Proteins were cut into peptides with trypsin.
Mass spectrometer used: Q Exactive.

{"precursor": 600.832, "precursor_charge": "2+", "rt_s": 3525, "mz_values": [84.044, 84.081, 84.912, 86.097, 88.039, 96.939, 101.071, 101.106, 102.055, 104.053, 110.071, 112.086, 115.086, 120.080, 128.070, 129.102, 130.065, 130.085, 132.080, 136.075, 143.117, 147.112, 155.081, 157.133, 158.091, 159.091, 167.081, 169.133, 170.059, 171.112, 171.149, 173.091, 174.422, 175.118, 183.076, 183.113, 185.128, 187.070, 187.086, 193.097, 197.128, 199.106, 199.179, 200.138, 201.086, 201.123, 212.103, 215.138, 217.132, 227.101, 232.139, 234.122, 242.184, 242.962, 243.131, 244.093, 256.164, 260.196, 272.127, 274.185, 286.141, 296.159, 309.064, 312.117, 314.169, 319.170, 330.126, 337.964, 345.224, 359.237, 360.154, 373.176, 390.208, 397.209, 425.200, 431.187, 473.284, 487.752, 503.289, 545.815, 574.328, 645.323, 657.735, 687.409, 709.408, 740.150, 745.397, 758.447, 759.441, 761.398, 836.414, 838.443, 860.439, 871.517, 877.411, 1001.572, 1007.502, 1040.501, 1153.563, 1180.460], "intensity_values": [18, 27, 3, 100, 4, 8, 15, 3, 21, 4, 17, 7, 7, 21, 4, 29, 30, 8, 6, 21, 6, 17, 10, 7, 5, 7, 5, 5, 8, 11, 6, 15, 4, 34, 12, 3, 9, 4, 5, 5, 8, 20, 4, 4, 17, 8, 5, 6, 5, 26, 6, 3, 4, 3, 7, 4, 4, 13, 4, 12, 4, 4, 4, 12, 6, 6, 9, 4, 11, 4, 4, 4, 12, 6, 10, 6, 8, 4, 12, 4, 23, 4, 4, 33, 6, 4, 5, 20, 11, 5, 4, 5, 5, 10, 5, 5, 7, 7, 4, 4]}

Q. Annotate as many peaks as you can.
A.
175.118 y1 +R
319.170 y3 +GS
390.208 y4 +A
503.289 y5 +L
574.328 y6 +A
687.409 y7 +L
758.447 y8 +A
871.517 y9 +L
201.086 b2 +EA
330.126 b3 +E
158.091 y1-NH3
373.176 y4-NH3
183.076 b2-H2O
312.117 b3-H2O
425.200 b4-H2O
102.055 a1
173.091 a2
256.164 internal-ALA
296.159 internal-AEL-H2O
314.169 internal-AEL
84.044 imm(E-H2O)
86.097 imm(L/I)
112.086 imm(R-NH3)

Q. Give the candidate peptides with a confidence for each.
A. EAELALALAGSR
Confidence: 0.99
Not ruled out: nothing close

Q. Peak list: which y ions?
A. y1, y3, y4, y5, y6, y7, y8 and y9.